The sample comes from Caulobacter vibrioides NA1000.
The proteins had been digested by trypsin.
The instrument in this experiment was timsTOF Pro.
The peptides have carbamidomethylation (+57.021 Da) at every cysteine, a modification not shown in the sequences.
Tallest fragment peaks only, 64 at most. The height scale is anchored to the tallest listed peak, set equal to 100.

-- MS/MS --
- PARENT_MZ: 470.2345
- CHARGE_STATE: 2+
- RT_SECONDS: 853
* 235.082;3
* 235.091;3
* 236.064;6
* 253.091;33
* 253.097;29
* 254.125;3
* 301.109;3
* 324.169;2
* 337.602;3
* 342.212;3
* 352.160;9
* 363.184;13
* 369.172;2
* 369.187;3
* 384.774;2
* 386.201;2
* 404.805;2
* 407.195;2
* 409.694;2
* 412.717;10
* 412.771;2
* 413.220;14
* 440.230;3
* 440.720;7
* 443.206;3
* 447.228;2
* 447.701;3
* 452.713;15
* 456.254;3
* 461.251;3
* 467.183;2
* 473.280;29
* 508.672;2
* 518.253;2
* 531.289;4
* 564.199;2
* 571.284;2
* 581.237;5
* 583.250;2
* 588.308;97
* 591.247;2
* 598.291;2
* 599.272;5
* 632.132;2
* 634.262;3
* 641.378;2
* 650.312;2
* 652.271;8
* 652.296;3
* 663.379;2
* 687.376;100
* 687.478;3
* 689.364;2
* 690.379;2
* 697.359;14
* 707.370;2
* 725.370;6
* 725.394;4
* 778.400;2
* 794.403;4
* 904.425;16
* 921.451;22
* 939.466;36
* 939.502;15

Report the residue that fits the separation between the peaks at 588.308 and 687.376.
The separation is 99.068, consistent with valine (V) at residue mass 99.068.

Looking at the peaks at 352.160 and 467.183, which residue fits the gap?
Subtraction gives 115.023, which matches the residue mass of aspartate (D) (115.027).

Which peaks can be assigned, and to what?
235.082 = b2-H2O, 253.091 = b2, 324.169 = a3, 342.212 = y3-NH3, 352.160 = b3, 412.717 = y7^2, 456.254 = y4-NH3, 467.183 = b4, 473.280 = y4, 564.199 = b5-NH3, 571.284 = y5-NH3, 581.237 = b5, 588.308 = y5, 634.262 = b6-H2O, 652.271 = b6, 687.376 = y6, 939.466 = parent

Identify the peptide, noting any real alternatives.
DHVDNAIR (0.99)

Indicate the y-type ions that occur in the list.
y4, y5, y6 and y7.

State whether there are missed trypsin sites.
Missed sites: 0.

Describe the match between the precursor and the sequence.
From the calculated m/z, 470.2358, an error of -2.7 ppm follows.